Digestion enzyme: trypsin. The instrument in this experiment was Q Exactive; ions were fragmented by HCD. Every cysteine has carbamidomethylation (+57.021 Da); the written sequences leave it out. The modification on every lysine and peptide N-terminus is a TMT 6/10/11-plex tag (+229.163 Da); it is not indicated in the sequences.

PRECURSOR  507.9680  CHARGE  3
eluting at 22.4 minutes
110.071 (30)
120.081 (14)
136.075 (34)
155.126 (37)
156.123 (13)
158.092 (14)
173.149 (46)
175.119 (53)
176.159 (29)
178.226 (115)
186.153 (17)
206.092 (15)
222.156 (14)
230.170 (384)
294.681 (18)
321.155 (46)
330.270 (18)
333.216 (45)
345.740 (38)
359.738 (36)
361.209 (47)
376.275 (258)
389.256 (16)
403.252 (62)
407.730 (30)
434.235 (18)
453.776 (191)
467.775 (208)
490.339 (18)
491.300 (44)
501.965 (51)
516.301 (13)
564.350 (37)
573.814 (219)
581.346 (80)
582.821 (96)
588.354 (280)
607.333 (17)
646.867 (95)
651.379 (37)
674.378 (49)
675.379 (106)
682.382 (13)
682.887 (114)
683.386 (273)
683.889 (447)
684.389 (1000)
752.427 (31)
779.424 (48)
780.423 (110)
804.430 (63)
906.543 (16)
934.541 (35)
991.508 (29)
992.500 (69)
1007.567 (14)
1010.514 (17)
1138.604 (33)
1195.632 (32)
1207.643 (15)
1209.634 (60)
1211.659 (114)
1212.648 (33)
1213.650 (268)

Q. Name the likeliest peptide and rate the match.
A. MKSEPDK
Confidence: high
Other candidates: nothing close

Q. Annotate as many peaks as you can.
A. intact tag 230.170; y3 588.354; y1 376.275; b6++ 573.814; b4++ 467.775; y6++ 581.346; y5 804.430; b3++ 403.252; parent-H2O+++ 501.965; b1 361.209; a1 333.216; y2 491.300; b2++ 359.738; b4 934.541; y3++ 294.681; a4 906.543; b5++ 516.301